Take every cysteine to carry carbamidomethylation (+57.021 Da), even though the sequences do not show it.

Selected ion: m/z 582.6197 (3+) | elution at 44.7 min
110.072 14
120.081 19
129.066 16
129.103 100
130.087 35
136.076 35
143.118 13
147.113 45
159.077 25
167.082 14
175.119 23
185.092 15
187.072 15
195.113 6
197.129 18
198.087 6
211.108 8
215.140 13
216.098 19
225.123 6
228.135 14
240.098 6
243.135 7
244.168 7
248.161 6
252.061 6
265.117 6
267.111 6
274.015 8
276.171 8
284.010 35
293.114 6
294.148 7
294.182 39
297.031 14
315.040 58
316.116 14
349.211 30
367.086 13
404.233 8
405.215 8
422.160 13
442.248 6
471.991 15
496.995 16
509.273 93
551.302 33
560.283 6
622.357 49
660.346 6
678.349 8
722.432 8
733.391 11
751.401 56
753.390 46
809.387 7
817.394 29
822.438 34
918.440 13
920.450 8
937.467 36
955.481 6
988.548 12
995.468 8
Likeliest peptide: KKYEEMN[+0.9840]AEISQFK
Confidence: confident, 99%
Modified residues: deamidation on N7
Calculated mass: 1744.8342 Da
Precursor mass error: +1.8 ppm
Explained intensity: 57%
Backbone bonds with an ion: 9 of 13
Organism: Homo sapiens
Precursor neutral mass: 1744.837 Da
Residues the ladder does not order: Y3-E5, S11-Q12
Peak assignments:
110.072 14 unassigned
120.081 19 immonium F
129.066 16 unassigned
129.103 100 b2²⁺
130.087 35 y1-NH3
136.076 35 immonium Y
143.118 13 unassigned
147.113 45 y1
159.077 25 int. N[+0.9840]A-CO
167.082 14 unassigned
175.119 23 unassigned
185.092 15 unassigned
187.072 15 int. N[+0.9840]A
195.113 6 unassigned
197.129 18 unassigned
198.087 6 int. SQ-H2O
211.108 8 unassigned
215.140 13 int. EI-CO
216.098 19 int. SQ
225.123 6 int. EI-H2O
228.135 14 unassigned
240.098 6 unassigned
243.135 7 int. EI
244.168 7 unassigned
248.161 6 unassigned
252.061 6 unassigned
265.117 6 int. YE-CO
267.111 6 unassigned
274.015 8 unassigned
276.171 8 y2-H2O
284.010 35 unassigned
293.114 6 int. YE
294.148 7 unassigned
294.182 39 y2
297.031 14 unassigned
315.040 58 unassigned
316.116 14 int. N[+0.9840]AE
349.211 30 unassigned
367.086 13 unassigned
404.233 8 y3-H2O
405.215 8 y3-NH3
422.160 13 int. YEE
442.248 6 unassigned
471.991 15 unassigned
496.995 16 unassigned
509.273 93 y4
551.302 33 unassigned
560.283 6 unassigned
622.357 49 y5
660.346 6 unassigned
678.349 8 b5
722.432 8 unassigned
733.391 11 y6-H2O
751.401 56 y6
753.390 46 unassigned
809.387 7 b6
817.394 29 unassigned
822.438 34 y7
918.440 13 unassigned
920.450 8 unassigned
937.467 36 y8
955.481 6 unassigned
988.548 12 unassigned
995.468 8 unassigned

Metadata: The sample originates from Homo sapiens. Protein digestion was performed with trypsin. Note that fragmentation was by HCD.